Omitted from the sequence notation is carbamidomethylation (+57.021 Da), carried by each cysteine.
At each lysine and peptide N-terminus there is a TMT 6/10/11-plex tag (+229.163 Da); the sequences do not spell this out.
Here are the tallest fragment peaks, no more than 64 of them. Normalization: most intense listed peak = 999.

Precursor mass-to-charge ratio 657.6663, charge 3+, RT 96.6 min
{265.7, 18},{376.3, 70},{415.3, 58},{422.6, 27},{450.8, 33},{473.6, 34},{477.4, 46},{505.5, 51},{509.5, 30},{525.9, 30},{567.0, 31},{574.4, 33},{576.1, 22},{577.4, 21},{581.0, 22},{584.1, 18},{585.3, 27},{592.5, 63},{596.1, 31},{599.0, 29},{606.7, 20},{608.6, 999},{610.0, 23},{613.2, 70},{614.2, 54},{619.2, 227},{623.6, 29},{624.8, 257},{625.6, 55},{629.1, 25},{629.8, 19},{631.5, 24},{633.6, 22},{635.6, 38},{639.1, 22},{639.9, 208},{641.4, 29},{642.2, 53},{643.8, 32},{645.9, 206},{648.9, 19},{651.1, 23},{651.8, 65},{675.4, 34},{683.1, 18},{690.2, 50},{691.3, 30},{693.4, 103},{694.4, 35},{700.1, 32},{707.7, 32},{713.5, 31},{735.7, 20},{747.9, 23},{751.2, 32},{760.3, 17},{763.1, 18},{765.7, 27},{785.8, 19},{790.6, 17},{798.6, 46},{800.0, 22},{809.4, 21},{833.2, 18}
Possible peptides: {"LNQSS(+79.97)PDNLTDTK": "70%", "LNQS(+79.97)SPDNLTDTK": "30%"}
Too few site-determining ions to place the modification firmly.
Source protein: Calmodulin-regulated spectrin-associated protein 2 (Camsap2, Q8C1B1)
Position in protein: 569-581
Peak identities (first sequence): y_1 = 376.3 | y_3 = 592.5 | b_9^2 = 639.9 | y_4 = 693.4 | y_4 isotope = 694.4

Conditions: Source species: Mus musculus. The protein sample was treated with trypsin for digestion. Acquisition details: instrument Orbitrap Fusion, fragmentation CID. Fragment masses are of low resolution, good to about 0.5 m/z.